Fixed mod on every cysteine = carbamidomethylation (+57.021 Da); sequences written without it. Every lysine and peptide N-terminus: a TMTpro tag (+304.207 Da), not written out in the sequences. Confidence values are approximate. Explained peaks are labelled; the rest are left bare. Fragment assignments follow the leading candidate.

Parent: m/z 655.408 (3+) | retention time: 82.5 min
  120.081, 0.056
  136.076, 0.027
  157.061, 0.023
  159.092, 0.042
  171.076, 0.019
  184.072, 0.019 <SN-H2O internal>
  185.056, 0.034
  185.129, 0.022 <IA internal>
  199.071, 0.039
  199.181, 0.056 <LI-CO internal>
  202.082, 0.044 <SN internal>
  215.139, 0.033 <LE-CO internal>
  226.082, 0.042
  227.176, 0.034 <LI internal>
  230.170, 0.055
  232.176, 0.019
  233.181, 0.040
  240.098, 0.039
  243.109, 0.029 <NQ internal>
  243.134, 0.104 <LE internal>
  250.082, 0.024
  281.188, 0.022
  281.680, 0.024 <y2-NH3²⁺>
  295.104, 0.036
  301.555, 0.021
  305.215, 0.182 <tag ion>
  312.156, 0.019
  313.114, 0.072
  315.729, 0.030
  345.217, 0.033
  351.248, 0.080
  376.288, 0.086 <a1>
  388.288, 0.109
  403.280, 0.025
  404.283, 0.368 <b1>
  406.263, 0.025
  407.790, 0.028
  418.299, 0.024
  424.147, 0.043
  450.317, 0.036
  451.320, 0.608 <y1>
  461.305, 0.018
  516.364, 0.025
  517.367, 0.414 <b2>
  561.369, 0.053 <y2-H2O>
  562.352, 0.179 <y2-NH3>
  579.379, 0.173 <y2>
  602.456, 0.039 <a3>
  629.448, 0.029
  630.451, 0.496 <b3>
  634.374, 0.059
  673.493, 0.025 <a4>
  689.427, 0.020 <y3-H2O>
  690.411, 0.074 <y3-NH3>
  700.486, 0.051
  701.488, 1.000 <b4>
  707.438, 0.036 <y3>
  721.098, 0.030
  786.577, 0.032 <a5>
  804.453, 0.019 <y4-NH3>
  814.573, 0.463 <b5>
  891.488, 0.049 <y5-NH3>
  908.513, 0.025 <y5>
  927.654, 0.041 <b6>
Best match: VLIALLESNQQK
Reliability: very high
Modifications: only the fixed ones
Elemental formula: C76[13C]14H156N18[15N]4O25
Explained intensity: 79%
Cleavages seen: 10 of 11
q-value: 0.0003
Protein match: Serine--tRNA ligase, mitochondrial (Sars2, D3ZM09)
Location: 460-471
Organism: Rattus norvegicus
Residues the ladder does not order: S8-N9

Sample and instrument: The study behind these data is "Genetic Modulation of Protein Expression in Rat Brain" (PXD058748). Sample organism: Rattus norvegicus. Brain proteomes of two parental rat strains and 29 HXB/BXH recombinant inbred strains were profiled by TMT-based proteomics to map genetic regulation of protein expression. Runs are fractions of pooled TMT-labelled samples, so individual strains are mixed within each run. Conditions of this sample: material: whole brain. Peptides were generated by digestion with trypsin. Setup: Orbitrap Fusion, HCD.